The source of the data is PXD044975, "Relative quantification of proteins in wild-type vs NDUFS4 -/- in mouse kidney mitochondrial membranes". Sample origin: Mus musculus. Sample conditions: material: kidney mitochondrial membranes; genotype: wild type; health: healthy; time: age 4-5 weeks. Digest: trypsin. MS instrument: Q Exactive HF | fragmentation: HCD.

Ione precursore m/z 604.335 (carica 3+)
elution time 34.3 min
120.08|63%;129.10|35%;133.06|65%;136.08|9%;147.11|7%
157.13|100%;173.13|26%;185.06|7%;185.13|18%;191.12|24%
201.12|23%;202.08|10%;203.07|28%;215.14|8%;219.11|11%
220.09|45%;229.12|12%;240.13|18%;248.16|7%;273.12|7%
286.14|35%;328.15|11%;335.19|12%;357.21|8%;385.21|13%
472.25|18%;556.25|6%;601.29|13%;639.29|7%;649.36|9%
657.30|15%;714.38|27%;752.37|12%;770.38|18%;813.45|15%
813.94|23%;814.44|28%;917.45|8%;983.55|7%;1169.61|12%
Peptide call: AISLEKGEGLVLEHSTK, probability 99%
Theoretical neutral mass: 1809.9836 Da | Cleavages seen: 11 of 16 | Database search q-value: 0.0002 | Source protein: Amino acid transporter heavy chain SLC3A1 (Slc3a1, Q91WV7) | Location: 637-653
Labelled peaks: 129.10: y1-H2O, 147.11: y1, 157.13: a2, 185.13: b2, 248.16: y2, 335.19: y3, 472.25: y4, 601.29: y5, 649.36: y12^2+, 714.38: y6, 813.45: y7, 813.94: y15^2+, 814.44: y15^2+ isotope, 983.55: y9, 1169.61: y11